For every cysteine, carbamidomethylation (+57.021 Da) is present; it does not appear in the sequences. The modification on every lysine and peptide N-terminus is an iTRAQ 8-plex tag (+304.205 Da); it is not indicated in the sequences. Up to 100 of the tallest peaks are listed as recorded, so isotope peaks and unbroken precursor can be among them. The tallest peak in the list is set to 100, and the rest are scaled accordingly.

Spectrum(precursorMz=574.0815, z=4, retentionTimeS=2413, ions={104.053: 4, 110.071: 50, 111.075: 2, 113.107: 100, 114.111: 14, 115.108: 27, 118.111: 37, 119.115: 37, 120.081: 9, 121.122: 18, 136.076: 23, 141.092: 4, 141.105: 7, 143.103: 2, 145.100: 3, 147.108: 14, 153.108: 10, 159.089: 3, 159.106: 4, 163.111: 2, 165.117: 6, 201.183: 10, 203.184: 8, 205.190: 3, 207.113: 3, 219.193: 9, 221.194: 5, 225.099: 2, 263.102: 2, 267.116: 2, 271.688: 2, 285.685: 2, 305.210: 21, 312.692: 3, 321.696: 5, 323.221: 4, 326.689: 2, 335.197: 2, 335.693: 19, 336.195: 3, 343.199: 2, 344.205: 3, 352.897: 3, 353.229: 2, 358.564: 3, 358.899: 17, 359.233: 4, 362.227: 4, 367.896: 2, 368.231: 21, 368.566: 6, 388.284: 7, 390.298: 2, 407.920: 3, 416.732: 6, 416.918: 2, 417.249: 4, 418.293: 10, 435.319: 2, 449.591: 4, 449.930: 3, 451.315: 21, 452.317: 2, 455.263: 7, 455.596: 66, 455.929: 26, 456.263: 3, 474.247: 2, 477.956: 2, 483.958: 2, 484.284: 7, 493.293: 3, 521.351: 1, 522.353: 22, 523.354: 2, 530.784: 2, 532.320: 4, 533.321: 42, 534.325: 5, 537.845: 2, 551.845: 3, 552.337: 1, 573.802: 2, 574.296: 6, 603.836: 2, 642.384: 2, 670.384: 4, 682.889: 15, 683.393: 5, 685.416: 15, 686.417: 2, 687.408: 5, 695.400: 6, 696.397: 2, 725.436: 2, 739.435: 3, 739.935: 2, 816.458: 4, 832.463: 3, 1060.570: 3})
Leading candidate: LDHKFDLMYAK
Reliability: 99%
PTMs: only the fixed ones; Molecular formula: C85[13C]21H169N24[15N]3O26S; Precursor error: -4.3 ppm; Backbone bonds with an ion: 10 of 10; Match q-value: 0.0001; Neutral mass: 2292.297 Da; Order not fixed by the main ion series: none
Identified fragments: tag reporter (113.107); b6 3+ (455.596); imm H (110.071); b2 (533.321); tag reporter (119.115); tag reporter (118.111); tag reporter (115.108); b6 3+ isotope (455.929); imm Y (136.076); y2 (522.353); b4 3+ (368.231); whole tag (305.210); y1 (451.315); b3 2+ (335.693); tag reporter (121.122); y3 (685.416); b6 2+ (682.889); tag reporter (114.111); b1 (418.293); int(KFD) (695.400); b4 3+ isotope (368.566); b6 2+ isotope (683.393); b2 isotope (534.325); b5 3+ (417.249); imm M (104.053); y4 (816.458); b3 (670.384); b4 2+ (551.845); b3 2+ isotope (336.195); b7 3+ (493.293); b7 2+ (739.435); int(DHKF) (832.463); b6 3+ 2nd isotope (456.263); y3 isotope (686.417); y1 isotope (452.317); y2 isotope (523.354); b3-H2O 2+ (326.689); a3 (642.384); int(KFD) isotope (696.397); a1 (390.298); imm H isotope (111.075); b7 2+ isotope (739.935); int(FD) (263.102)

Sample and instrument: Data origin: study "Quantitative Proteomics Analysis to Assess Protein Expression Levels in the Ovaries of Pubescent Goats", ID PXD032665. Sampled organism(s): Capra hircus. Experimental condition: strain: Anhui white goat; material: ovary; itraq mix: prepubertal and pubertal ovaries. Proteolysis: trypsin. Instrument | Q Exactive HF.